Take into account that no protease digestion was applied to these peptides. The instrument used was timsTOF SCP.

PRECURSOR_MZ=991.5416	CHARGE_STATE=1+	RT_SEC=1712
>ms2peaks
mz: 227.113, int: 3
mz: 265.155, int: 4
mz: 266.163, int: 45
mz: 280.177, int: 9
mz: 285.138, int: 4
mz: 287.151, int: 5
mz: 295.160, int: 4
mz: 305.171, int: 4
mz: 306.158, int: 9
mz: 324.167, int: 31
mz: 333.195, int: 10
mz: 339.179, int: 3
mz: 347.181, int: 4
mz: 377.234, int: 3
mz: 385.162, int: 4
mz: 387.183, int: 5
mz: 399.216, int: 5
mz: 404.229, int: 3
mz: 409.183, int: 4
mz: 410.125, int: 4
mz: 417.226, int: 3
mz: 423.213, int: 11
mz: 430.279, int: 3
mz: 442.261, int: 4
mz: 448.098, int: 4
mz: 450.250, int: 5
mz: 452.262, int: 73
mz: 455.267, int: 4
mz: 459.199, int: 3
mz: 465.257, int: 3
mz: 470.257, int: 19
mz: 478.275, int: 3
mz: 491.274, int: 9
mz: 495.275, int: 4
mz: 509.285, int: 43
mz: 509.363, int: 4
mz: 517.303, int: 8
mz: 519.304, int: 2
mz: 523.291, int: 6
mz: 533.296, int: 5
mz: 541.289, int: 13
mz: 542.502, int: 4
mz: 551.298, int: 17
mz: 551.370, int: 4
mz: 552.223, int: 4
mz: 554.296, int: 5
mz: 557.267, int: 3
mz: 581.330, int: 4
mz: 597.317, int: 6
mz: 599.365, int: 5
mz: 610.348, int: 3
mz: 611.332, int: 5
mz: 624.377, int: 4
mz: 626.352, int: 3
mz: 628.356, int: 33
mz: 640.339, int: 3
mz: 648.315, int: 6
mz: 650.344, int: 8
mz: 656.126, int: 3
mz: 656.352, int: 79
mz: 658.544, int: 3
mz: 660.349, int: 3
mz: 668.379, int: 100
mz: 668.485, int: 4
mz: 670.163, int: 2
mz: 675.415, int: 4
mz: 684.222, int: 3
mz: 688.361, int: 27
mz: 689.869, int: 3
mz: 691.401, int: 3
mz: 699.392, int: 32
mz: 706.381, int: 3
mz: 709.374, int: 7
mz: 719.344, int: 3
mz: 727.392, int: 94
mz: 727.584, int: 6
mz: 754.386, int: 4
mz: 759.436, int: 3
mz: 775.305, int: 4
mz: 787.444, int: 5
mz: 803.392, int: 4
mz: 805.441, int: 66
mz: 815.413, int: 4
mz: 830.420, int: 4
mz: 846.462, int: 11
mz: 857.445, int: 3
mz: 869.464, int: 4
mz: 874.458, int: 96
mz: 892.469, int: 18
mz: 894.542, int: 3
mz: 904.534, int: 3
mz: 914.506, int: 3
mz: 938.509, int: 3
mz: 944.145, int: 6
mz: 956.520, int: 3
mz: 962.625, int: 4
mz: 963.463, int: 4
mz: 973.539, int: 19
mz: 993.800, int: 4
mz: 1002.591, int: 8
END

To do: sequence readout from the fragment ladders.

In neutral form, the 1+ precursor at m/z 991.5416 has a mass of 990.534 Da.

For the y series, read from the C-terminus and start from water plus a proton (19.018):
y2 265.155: +246.137 = a gap that could be F + V
y ion 668.379: +403.224 = a gap of unknown composition
y ion 805.441: +137.062 = H
The gap from the last y ion to the whole peptide (MH+) is 186.10, which corresponds to a gap that could be S + V

b ions in order from the N-terminus, measured from a proton (1.007):
b ion 324.167: +323.160 = a gap of unknown composition
b ion 452.262: +128.095 = K
b ion 509.285: +57.023 = G
b ion 656.352: +147.067 = F
b ion 727.392: +71.040 = A
b ion 874.458: +147.066 = F
From the final b ion to the full peptide (MH+, water subtracted): 99.07 = V

So far the sequence reads {186.10}HKGFAFV, with masses in place of the unread parts.

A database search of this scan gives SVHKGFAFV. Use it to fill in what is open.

186.10 Da is SV, whose residues add up to 186.100.
Whole peptide: calculated 990.529 Da, measured 990.534.

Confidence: 99%
Ion assignments:
265.155,y2
668.379,y6
805.441,y7
324.167,b3
452.262,b4
509.285,b5
656.352,b6
727.392,b7
874.458,b8
465.257,y4-H2O
491.274,b5-H2O
709.374,b7-H2O
628.356,a6
699.392,a7
846.462,a8
266.163,int HK
333.195,int KGF
404.229,int KGFA
470.257,int HKGF